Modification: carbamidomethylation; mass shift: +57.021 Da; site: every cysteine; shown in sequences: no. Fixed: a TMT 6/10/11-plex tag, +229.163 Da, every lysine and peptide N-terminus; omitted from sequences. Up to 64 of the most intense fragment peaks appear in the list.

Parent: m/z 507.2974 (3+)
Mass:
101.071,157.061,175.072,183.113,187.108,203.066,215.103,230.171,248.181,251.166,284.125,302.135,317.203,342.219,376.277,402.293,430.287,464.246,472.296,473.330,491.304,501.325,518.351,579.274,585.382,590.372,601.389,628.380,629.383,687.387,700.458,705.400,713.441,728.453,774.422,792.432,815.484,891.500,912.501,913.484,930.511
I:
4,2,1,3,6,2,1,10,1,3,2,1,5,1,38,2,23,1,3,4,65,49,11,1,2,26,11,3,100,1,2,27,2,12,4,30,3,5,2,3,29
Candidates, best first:
#1 SLAQVSDVDK 0.99
Chemical formula: C60[13C]8H116N14[15N]2O22
Monoisotopic mass: 1518.8659 Da
Precursor error: +2.9 ppm
Intensity explained: 94%
Bond coverage: 9 of 9
Source protein: Cytosolic 10-formyltetrahydrofolate dehydrogenase (Aldh1l1, Q8R0Y6)
Location: 454-463
Organism: Mus musculus
Observed mass: 1518.870 Da
Ions assigned: 376.277 = y1 | 491.304 = y2 | 590.372 = y3 | 705.400 = y4 | 792.432 = y5 | 891.500 = y6 | 317.203 = b1 | 430.287 = b2 | 501.325 = b3 | 629.383 = b4 | 728.453 = b5 | 815.484 = b6 | 930.511 = b7 | 687.387 = y4-H2O | 774.422 = y5-H2O | 912.501 = b7-H2O | 913.484 = b7-NH3 | 402.293 = a2 | 473.330 = a3 | 601.389 = a4 | 700.458 = a5 | 175.072 = int(SD-CO) | 187.108 = int(VS) | 203.066 = int(SD) | 215.103 = int(DV) | 284.125 = int(VSD-H2O) | 302.135 = int(VSD) | 101.071 = imm Q | 230.171 = tag ion

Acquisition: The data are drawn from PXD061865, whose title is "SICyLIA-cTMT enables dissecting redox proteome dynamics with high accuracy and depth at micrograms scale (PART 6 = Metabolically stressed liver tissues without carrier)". Source species: Mus musculus. Experimental condition: strain: C57BL/6J background; material: liver; tmt channels: wild type and ob/ob mouse livers. The digestion used trypsin. The mass spectrometer was Orbitrap Fusion Lumos. Where isotope peaks gave a fragment's charge, it was converted to its singly charged m/z.